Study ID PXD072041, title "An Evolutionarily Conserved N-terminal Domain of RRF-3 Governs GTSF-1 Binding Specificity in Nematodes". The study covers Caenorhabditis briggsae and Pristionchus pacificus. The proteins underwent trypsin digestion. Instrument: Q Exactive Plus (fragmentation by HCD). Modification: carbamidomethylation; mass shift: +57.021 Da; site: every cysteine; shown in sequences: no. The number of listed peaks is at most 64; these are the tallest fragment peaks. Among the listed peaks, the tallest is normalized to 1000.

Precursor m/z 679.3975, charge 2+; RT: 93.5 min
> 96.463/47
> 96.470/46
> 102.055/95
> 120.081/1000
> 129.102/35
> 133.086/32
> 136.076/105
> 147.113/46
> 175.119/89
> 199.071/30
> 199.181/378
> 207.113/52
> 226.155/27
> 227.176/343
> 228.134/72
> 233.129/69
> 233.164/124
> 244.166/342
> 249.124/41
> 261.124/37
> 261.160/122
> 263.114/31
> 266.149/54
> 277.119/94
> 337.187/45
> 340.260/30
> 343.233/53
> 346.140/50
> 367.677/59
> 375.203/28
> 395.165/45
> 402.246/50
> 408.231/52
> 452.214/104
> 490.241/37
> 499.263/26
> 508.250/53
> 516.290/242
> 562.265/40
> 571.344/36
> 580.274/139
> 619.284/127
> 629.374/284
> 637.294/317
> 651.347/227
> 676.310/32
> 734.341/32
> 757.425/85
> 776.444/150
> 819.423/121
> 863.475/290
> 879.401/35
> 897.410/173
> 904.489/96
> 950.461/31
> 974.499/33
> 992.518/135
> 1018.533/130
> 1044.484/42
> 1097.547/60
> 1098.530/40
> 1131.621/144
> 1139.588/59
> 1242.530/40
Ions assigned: 147.113 is y1 +K, 244.166 is y2 +P, 343.233 is y3 +V, 571.344 is y5 +EV, 757.425 is y6 +W, 904.489 is y7 +F, 1018.533 is y8 +N, 1131.621 is y9 +L, 227.176 is b2 +LL, 340.260 is b3 +L, 129.102 is y1-H2O, 226.155 is y2-H2O, 199.181 is a2, 375.203 is int(LNF), 562.265 is int(FWEV), 102.055 is imm(E), 120.081 is imm(F)
Best hit: LLLNFWEVVPK, probability 99%
PTMs: none | Chemical formula: C68H104N14O15 | Monoisotopic mass: 1356.7806 Da | Cleavages seen: 8 of 10 | Source protein: Coatomer subunit beta (WBGene00273962, A0A2A6B6E3) | Residues: 101-111 | Protein's organism: Pristionchus pacificus | Observed mass: 1356.780 Da